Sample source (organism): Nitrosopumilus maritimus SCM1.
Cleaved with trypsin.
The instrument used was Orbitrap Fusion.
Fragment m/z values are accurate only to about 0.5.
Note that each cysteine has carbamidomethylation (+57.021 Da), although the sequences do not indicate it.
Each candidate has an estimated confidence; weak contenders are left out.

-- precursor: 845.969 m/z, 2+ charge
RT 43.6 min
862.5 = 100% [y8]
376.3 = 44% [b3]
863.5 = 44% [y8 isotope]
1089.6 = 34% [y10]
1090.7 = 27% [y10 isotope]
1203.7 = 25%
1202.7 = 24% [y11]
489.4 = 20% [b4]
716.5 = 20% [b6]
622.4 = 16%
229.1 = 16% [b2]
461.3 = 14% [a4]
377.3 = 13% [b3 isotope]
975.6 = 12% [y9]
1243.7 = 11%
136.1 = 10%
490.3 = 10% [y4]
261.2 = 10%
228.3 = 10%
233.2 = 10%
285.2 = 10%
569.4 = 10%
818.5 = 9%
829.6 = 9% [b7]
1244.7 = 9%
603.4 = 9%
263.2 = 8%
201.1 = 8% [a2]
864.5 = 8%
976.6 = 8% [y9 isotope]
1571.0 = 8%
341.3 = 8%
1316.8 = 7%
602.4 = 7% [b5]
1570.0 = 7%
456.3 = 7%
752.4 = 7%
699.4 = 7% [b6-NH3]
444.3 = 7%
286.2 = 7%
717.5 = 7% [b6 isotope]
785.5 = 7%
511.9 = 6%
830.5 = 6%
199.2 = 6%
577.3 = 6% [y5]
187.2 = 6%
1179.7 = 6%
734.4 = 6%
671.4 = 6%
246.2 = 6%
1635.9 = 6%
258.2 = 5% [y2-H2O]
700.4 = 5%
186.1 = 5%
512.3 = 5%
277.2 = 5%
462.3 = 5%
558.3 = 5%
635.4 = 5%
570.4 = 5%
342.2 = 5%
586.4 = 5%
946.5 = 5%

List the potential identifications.
IDFIINIPSTSTIEK (prob. 98%)

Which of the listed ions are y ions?
y4, y5, y8, y9, y10 and y11.

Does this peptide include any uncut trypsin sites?
No missed sites.